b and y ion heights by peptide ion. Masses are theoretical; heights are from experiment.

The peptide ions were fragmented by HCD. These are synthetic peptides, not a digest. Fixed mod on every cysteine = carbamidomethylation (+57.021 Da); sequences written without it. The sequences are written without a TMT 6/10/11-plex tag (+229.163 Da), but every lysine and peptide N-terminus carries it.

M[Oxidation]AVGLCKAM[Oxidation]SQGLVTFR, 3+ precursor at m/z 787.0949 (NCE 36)
[175.119,100] y1+, [322.187,21] y2+
[377.206,25] b1+, [423.235,26] y3+
[448.243,16] b2+, [522.303,13] y4+
[547.311,16] b3+, [604.333,15] b4+
[617.856,18] b7++, [635.388,7] y5+
[692.409,34] y6+, [717.417,13] b5+
[726.893,5] b9++, [741.919,5] y11++
[820.468,43] y7+, [821.934,8] y12++
[834.438,5] b11++, [862.949,13] b12++
[877.447,8] b6+, [878.476,7] y13++
[906.987,15] y14++, [907.500,52] y8+
[919.491,7] b13++, [956.521,11] y15++
[969.025,5] b14++, [992.039,26] y16++
[1019.549,8] b15++, [1054.535,7] y9+
[1125.572,7] y10+

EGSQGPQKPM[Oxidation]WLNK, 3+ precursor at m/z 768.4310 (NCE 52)
[359.213,100] b1+, [376.276,73] y1+
[416.234,63] b2+, [490.319,50] y2+
[503.266,68] b3+, [603.403,16] y3+
[631.325,59] b4+, [635.861,4] b8++
[688.346,50] b5+, [785.399,9] b6+
[789.482,7] y4+, [913.458,18] b7+

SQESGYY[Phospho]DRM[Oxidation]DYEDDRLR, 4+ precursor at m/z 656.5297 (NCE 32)
[175.119,6] y1+, [222.656,18] y3++
[280.169,100] y4++, [288.203,2] y2+
[317.202,2] b1+, [337.683,9] y5++
[445.261,5] b2+, [462.214,4] y10+++
[483.736,30] y7++, [541.249,1] y8++
[574.303,10] b3+, [661.335,3] b4+
[683.938,4] y15+++, [698.293,2] b9++
[718.357,4] b5+, [829.324,6] b11++
[975.377,1] b13++, [1032.890,6] b14++
[1090.404,1] b15++, [1239.477,1] b8+

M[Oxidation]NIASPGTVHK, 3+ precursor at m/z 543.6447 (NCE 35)
[257.171,79] y2++, [306.705,12] y3++
[357.229,4] y4++, [376.276,92] y1+
[385.740,6] y5++, [434.266,35] y6++
[477.782,8] y7++, [491.249,15] b2+
[513.335,100] y2+, [604.333,18] b3+
[612.403,19] y3+, [675.370,24] b4+
[713.451,6] y4+, [762.402,39] b5+
[770.472,10] y5+, [867.525,19] y6+
[916.476,6] b7+, [954.557,9] y7+
[1017.524,11] b8+, [1025.594,4] y8+
[1116.592,4] b9+

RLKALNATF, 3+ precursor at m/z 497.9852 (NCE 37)
[166.086,34] y1+, [267.134,11] y2+
[428.810,5] b3++, [464.329,6] b4++
[520.871,11] b5++, [577.892,100] b6++
[613.411,27] b7++, [663.935,8] b8++

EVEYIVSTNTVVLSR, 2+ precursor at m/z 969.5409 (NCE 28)
[175.119,24] y1+, [262.151,13] y2+
[359.213,100] b1+, [375.235,19] y3+
[458.281,67] b2+, [474.303,18] y4+
[573.372,7] y5+, [587.324,99] b3+
[750.387,55] b4+, [788.462,10] y7+
[863.471,66] b5+, [889.510,13] y8+
[962.540,47] b6+, [976.542,45] y9+
[1049.572,9] b7+, [1075.611,43] y10+
[1150.619,3] b8+, [1188.695,17] y11+
[1351.758,13] y12+, [1365.710,2] b10+
[1480.801,5] y13+, [1579.869,3] y14+

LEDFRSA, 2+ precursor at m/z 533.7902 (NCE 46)
[177.087,10] y2+, [333.188,6] y3+
[343.254,19] b1+, [445.750,2] b5++
[472.297,28] b2+, [480.257,73] y4+
[587.324,100] b3+, [595.283,5] y5+
[724.326,4] y6+, [734.392,9] b4+

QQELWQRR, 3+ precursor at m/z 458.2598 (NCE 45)
[166.114,2] y2++, [175.119,100] y1+
[323.183,4] y4++, [358.229,86] b1+
[379.725,7] y5++, [444.246,3] y6++
[459.279,8] y3+, [486.287,71] b2+
[508.275,2] y7++, [615.330,47] b3+
[645.358,3] y4+, [728.414,7] b4+
[758.442,1] y5+, [887.485,1] y6+

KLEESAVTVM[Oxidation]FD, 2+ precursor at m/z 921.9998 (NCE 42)
[134.045,2] y1+, [281.113,10] y2+
[428.149,5] y3+, [558.837,100] b6++
[587.428,33] b1+, [608.371,36] b7++
[658.895,11] b8++, [700.512,9] b2+
[829.555,15] b3+, [958.597,17] b4+
[1045.629,21] b5+, [1116.667,18] b6+
[1215.735,6] b7+, [1316.783,2] b8+

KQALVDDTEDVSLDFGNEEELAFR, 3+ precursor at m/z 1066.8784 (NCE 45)
[175.119,51] y1+, [294.218,12] b1++
[322.187,13] y2+, [358.247,51] b2++
[393.224,12] y3+, [393.766,100] b3++
[450.308,62] b4++, [499.842,20] b5++
[506.309,28] y4+, [557.355,57] b6++
[587.428,29] b1+, [614.869,68] b7++
[635.351,20] y5+, [665.393,10] b8++
[715.487,29] b2+, [729.914,6] b9++
[764.394,17] y6+, [786.524,28] b3+
[893.436,8] y7+, [899.608,18] b4+
[998.676,6] b5+, [1007.479,4] y8+
[1064.501,18] y9+, [1113.703,9] b6+
[1211.569,25] y10+, [1228.730,7] b7+
[1326.596,8] y11+, [1526.712,3] y13+
[1573.847,2] b10+

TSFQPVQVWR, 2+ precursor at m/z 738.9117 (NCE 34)
[175.119,50] y1+, [331.218,38] b1+
[361.198,12] y2+, [418.250,25] b2+
[565.318,25] b3+, [693.377,100] b4+
[784.446,38] y6+, [889.498,12] b6+
[1017.557,12] b7+, [1146.605,12] y9+